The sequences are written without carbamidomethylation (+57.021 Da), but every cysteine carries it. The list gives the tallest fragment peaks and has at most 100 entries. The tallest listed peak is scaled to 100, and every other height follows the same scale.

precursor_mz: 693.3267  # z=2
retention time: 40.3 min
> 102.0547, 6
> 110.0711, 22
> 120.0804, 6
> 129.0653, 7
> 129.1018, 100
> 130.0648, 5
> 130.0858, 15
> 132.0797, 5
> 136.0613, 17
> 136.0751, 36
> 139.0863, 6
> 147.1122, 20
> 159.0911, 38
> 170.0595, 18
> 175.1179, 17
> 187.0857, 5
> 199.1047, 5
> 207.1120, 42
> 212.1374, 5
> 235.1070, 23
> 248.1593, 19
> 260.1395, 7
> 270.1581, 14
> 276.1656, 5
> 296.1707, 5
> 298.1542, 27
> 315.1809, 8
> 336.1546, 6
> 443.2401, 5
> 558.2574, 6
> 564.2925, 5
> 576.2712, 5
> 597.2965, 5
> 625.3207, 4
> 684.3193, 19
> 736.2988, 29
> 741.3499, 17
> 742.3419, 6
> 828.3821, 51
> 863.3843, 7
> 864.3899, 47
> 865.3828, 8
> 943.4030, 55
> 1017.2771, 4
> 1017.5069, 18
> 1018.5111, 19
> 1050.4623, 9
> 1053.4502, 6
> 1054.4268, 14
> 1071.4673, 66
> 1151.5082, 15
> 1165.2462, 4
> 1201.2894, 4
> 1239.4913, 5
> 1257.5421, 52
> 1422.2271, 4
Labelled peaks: 175.1179: y1 +R | 276.1656: y2 +T | 597.2965: y5 +SFS | 684.3193: y6 +S | 741.3499: y7 +G | 828.3821: y8 +S | 943.4030: y9 +D | 1071.4673: y10 +Q | 1257.5421: y11 +W | 315.1809: b2 +KW | 443.2401: b3 +Q | 558.2574: b4 +D | 1053.4502: y10-H2O | 1054.4268: y10-NH3 | 298.1542: b2-NH3 | 207.1120: int SF-CO | 235.1070: int SF | 336.1546: int FST | 120.0804: F immonium | 159.0911: W immonium
ID: KWQDSGSSFSTR - confident, 99%
Theoretical neutral mass: 1384.6371 Da | Matched intensity: 48% | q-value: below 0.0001 | Residues the ladder does not order: S8-S10

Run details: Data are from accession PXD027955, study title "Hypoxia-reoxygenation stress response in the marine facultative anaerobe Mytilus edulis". The sample analysed here came from Mytilus edulis. Experimental condition: material: digestive gland mitochondria; extract: phosphoprotein enrichment; treatment: normoxic control. The protein sample was treated with trypsin for digestion. Analysis was carried out on Q Exactive.